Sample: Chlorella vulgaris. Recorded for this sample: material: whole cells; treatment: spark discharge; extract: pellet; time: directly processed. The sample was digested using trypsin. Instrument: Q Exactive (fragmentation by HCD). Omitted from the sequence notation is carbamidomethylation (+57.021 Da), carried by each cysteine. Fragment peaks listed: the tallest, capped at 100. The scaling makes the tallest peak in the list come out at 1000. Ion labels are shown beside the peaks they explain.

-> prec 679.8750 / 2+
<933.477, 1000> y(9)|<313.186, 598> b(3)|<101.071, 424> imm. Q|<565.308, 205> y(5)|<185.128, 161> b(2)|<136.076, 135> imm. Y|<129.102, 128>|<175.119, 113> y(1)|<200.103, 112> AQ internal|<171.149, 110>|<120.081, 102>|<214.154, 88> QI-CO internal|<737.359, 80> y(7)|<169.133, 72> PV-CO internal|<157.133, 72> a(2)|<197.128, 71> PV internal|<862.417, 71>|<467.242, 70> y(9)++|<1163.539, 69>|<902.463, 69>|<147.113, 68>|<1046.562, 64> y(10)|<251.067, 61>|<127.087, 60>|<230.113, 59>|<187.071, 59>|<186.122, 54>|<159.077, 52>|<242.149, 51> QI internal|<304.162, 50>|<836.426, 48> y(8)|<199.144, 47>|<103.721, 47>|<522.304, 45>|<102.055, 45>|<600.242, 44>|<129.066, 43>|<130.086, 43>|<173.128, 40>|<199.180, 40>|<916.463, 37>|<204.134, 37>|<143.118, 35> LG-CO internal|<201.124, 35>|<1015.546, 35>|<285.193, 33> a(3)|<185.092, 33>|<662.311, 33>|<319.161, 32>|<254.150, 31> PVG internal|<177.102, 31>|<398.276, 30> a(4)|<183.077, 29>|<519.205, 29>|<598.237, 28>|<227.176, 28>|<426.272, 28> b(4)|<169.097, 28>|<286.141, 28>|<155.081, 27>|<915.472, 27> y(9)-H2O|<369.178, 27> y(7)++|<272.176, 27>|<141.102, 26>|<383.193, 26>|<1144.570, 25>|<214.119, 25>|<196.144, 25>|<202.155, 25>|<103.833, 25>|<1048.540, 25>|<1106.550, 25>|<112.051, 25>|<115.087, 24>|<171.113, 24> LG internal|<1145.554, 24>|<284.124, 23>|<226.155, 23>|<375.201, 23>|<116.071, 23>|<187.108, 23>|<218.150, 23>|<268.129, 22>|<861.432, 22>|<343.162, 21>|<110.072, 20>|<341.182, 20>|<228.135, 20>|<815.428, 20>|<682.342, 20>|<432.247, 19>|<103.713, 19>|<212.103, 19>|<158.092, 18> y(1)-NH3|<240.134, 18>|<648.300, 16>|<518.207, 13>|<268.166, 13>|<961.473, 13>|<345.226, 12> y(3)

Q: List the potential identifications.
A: IAQIPVGDGYLGR
Reliability: confident

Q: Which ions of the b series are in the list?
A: b2, b3 and b4.